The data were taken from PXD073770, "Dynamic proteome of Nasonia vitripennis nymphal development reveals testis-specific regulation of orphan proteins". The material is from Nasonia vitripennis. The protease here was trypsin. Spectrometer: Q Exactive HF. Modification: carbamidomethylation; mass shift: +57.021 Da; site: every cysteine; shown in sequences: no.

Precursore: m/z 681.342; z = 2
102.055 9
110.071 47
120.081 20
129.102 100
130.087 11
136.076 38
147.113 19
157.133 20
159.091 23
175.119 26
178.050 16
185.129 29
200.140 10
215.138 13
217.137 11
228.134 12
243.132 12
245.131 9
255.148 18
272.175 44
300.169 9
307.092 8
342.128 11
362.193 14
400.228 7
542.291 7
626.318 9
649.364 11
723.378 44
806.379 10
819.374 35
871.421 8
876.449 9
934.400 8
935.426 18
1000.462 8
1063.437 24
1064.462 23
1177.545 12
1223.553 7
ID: LALEEQM(ox)DQLR
Certainty: 99%
PTMs: oxidation on M7
Formula: C56H96N16O21S
Calculated mass: 1360.6657 Da
Bonds covered: 5 of 10
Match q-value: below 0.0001
Observed mass: 1360.669 Da
Interpreted peaks:
102.055 imm E
157.133 a2
175.119 y1
185.129 b2
806.379 y6
871.421 y7-CH4SO
935.426 y7
1000.462 y8-CH4SO
1064.462 y8
1177.545 y9